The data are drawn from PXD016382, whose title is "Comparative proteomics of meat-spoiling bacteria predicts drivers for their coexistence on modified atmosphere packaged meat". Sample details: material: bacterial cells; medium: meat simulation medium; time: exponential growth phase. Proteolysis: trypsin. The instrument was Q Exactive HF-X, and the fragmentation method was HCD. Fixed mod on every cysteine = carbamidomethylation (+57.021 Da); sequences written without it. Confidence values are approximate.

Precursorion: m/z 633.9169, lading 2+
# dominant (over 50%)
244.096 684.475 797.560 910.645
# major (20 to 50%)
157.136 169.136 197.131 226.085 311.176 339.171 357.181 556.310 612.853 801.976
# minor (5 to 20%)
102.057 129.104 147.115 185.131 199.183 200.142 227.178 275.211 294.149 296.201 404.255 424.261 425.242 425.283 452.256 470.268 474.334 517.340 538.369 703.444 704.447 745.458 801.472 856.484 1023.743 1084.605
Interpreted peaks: 147.115 y1; 474.334 y4; 684.475 y6; 797.560 y7; 910.645 y8; 244.096 b2; 357.181 b3; 470.268 b4; 129.104 y1-H2O; 226.085 b2-H2O; 339.171 b3-H2O; 452.256 b4-H2O; 102.057 a1; 199.183 int(II-CO); 227.178 int(II); 425.283 int(LPLT); 538.369 int(PLTIL)
Possible sequences: {"ENIILPLTILK": 0.99}
Mass error: +18.4 ppm
Intensity explained: 58%
Cleavages seen: 6 of 10
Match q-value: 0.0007
Protein's organism: Brochothrix thermosphacta
Neutral mass: 1265.819 Da
Order not shown by the fragments: E1-N2, P6-L7, T8-L10